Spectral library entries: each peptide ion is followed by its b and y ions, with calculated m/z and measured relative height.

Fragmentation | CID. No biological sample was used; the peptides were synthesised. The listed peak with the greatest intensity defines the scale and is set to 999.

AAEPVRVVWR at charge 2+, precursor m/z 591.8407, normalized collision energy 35
- 1008.562 <190> "b9"
- 911.557 <10> "y7"
- 822.483 <120> "b8"
- 723.415 <30> "b7"
- 624.346 <30> "b6"
- 559.335 <120> "y4"
- 556.322 <20> "y9++"
- 520.804 <30> "y8++"
- 504.785 <20> "b9++"
- 460.267 <60> "y3"
- 456.282 <999> "y7++"
- 369.177 <10> "b4"
- 362.211 <20> "b7++"
- 361.198 <60> "y2"
- 358.222 <10> "y5++"
- 272.124 <10> "b3"
- 175.119 <50> "y1"

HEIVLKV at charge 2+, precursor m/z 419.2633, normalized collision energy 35
- 720.440 <100> "b6"
- 700.460 <130> "y6"
- 592.345 <999> "b5"
- 571.418 <230> "y5"
- 479.261 <330> "b4"
- 458.334 <40> "y4"
- 380.193 <90> "b3"
- 360.724 <60> "b6++"
- 359.265 <60> "y3"
- 267.109 <210> "b2"
- 246.181 <150> "y2"
- 229.670 <30> "y4++"

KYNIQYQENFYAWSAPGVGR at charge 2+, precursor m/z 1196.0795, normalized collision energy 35
- 1985.950 <80> "y17"
- 1906.876 <330> "b15"
- 1872.866 <280> "y16"
- 1835.839 <130> "b14"
- 1748.807 <250> "b13"
- 1744.808 <579> "y15"
- 1581.745 <480> "y14"
- 1562.727 <290> "b12"
- 1491.690 <260> "b11"
- 1453.686 <500> "y13"
- 1328.627 <170> "b10"
- 1324.643 <559> "y12"
- 1210.600 <310> "y11"
- 1181.559 <90> "b9"
- 1132.032 <20> "y19++"
- 1080.513 <10> "b18++"
- 1067.516 <210> "b8"
- 1063.532 <659> "y10"
- 1050.500 <90> "y18++"
- 993.479 <20> "y17++"
- 938.473 <100> "b7"
- 900.469 <799> "y9"
- 829.432 <879> "y8"
- 810.414 <150> "b6"
- 664.817 <30> "b10++"
- 647.351 <100> "b5"
- 643.352 <739> "y7"
- 556.320 <350> "y6"
- 532.270 <10> "y10++"
- 519.293 <110> "b4"
- 485.283 <999> "y5"
- 406.208 <30> "b3"
- 388.230 <60> "y4"

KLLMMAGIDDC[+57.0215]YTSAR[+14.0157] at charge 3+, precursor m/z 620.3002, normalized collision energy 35
- 1411.642 <10> "b12"
- 1248.578 <60> "b11"
- 1171.505 <10> "y10"
- 1088.548 <90> "b10"
- 1001.399 <230> "y8"
- 973.521 <150> "b9"
- 886.372 <160> "y7"
- 865.899 <20> "y15++"
- 858.494 <300> "b8"
- 835.883 <80> "b15++"
- 809.357 <70> "y14++"
- 800.364 <130> "b14++"
- 771.345 <180> "y6"
- 756.848 <140> "b13++"
- 752.815 <80> "y13++"
- 745.410 <270> "b7"
- 706.325 <230> "b12++"
- 688.388 <240> "b6"
- 687.295 <180> "y12++"
- 624.793 <10> "b11++"
- 611.315 <949> "y5"
- 586.256 <230> "y10++"
- 557.745 <100> "y9++"
- 544.778 <170> "b10++"
- 501.203 <210> "y8++"
- 487.264 <130> "b9++"
- 486.311 <220> "b4"
- 448.251 <999> "y4"
- 443.690 <260> "y7++"
- 429.751 <110> "b8++"
- 386.176 <120> "y6++"
- 373.209 <40> "b7++"
- 355.270 <80> "b3"
- 347.204 <320> "y3"
- 344.698 <10> "b6++"
- 306.161 <60> "y5++"
- 260.172 <80> "y2"
- 243.659 <20> "b4++"
- 242.186 <20> "b2"
- 224.629 <20> "y4++"
- 189.135 <30> "y1"

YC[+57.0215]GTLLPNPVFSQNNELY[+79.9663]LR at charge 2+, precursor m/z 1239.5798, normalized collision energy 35
- 1947.927 <30> "b17"
- 1883.905 <110> "y15"
- 1834.843 <20> "b16"
- 1770.821 <999> "y14"
- 1705.800 <20> "b15"
- 1673.768 <100> "y13"
- 1591.757 <30> "b14"
- 1559.725 <340> "y12"
- 1477.714 <20> "b13"
- 1462.673 <20> "y11"
- 1363.604 <300> "y10"
- 1349.656 <20> "b12"
- 1262.624 <40> "b11"
- 1216.536 <290> "y9"
- 1129.504 <10> "y8"
- 1115.555 <110> "b10"
- 1078.033 <100> "y18++"
- 1049.522 <30> "y17++"
- 1001.445 <100> "y7"
- 998.998 <50> "y16++"
- 942.456 <190> "y15++"
- 919.434 <70> "b8"
- 887.402 <80> "y6"
- 885.914 <140> "y14++"
- 837.388 <20> "y13++"
- 780.366 <30> "y12++"
- 773.359 <10> "y5"
- 708.339 <130> "b6"
- 644.317 <50> "y4"
- 595.254 <20> "b5"
- 531.233 <70> "y3"

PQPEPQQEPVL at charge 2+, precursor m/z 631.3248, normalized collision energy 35
- 1130.548 <70> "b10"
- 934.427 <869> "b8"
- 810.436 <599> "y7"
- 805.384 <999> "b7"
- 713.383 <20> "y6"
- 677.325 <170> "b6"
- 585.324 <130> "y5"
- 549.267 <30> "b5"
- 457.266 <609> "y4"
- 452.214 <589> "b4"
- 328.223 <410> "y3"
- 231.170 <80> "y2"
- 226.119 <60> "b2"

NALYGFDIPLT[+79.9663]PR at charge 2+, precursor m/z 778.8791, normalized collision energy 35
- 1258.587 <190> "y10"
- 1104.572 <40> "b10"
- 1095.523 <260> "y9"
- 1038.502 <50> "y8"
- 991.488 <10> "b9"
- 894.436 <350> "b8"
- 891.434 <170> "y7"
- 721.858 <80> "y12++"
- 686.339 <140> "y11++"
- 666.325 <110> "b6"
- 663.323 <999> "y5"
- 629.797 <40> "y10++"
- 566.270 <40> "y4"
- 519.256 <40> "b5"
- 462.235 <90> "b4"
- 453.186 <50> "y3"
- 299.171 <110> "b3"
- 272.172 <70> "y2"

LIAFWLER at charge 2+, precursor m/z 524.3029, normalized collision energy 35
- 934.515 <20> "y7"
- 873.487 <20> "b7"
- 821.430 <999> "y6"
- 750.393 <210> "y5"
- 744.444 <40> "b6"
- 631.360 <50> "b5"
- 603.325 <200> "y4"
- 445.281 <60> "b4"
- 417.246 <130> "y3"
- 411.219 <30> "y6++"
- 304.162 <50> "y2"
- 298.213 <80> "b3"
- 227.175 <220> "b2"
- 175.119 <10> "y1"

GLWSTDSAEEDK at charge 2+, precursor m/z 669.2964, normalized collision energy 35
- 1191.480 <70> "b11"
- 1167.480 <80> "y10"
- 1076.453 <60> "b10"
- 981.401 <450> "y9"
- 947.411 <80> "b9"
- 894.369 <230> "y8"
- 818.368 <60> "b8"
- 793.321 <240> "y7"
- 747.331 <50> "b7"
- 678.294 <150> "y6"
- 660.299 <999> "b6"
- 640.786 <50> "y11++"
- 591.262 <80> "y5"
- 584.244 <899> "y10++"
- 545.272 <60> "b5"
- 520.225 <120> "y4"
- 491.204 <10> "y9++"
- 447.688 <20> "y8++"
- 444.224 <90> "b4"
- 397.164 <40> "y7++"
- 391.182 <50> "y3"
- 357.192 <110> "b3"
- 262.140 <40> "y2"